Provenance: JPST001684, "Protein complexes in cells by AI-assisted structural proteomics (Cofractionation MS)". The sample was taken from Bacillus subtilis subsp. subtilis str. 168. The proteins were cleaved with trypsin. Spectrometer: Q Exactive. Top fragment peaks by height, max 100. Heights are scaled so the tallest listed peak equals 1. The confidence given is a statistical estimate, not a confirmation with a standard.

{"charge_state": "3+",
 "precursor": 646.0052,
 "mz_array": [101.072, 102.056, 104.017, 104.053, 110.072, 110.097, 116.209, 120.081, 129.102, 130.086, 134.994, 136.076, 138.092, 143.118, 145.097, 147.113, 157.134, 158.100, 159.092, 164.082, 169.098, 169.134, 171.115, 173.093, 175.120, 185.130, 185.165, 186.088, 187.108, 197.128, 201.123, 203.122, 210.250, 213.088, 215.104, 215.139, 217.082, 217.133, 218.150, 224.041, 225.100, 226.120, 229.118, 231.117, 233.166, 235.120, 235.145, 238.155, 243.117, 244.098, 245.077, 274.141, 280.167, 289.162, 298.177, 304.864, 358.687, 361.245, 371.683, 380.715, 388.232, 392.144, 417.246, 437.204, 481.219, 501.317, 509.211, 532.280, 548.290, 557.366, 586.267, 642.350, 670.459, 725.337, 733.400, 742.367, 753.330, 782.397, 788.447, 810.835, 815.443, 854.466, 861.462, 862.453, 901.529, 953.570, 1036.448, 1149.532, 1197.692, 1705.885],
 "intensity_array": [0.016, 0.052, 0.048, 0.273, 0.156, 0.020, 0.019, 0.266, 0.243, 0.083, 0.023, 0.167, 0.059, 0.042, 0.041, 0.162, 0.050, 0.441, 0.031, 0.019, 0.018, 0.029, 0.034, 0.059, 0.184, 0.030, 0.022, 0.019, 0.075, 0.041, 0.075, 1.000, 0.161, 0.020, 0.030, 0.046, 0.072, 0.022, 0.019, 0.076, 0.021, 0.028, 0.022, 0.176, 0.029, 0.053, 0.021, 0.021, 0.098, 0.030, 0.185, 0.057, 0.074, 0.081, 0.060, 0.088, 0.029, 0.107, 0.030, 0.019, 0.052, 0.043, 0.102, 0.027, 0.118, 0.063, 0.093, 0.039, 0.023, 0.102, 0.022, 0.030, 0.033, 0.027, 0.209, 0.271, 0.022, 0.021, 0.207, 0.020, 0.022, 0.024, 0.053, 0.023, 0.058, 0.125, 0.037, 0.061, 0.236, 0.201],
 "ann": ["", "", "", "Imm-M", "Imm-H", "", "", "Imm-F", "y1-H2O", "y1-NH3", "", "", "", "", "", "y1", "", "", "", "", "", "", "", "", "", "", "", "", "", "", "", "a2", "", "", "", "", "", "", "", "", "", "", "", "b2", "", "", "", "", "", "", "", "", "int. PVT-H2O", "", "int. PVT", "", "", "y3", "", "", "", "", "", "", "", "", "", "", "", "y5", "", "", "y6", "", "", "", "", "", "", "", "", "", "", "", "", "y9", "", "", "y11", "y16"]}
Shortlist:
#1 MVAANDHPFPADLPVTLK - 90%
Molecular formula: C88H138N22O25S
Theoretical neutral mass: 1934.9924 Da
Protein match: Uncharacterized HTH-type transcriptional regulator YwqM (ywqM, P96725)
Protein positions: 168-185
Species: Bacillus subtilis
Measured neutral mass: 1934.994 Da
Residues the ladder does not order: M1-V2, A3-H7, P8-F9, P10-D12, P14-V15, T16-L17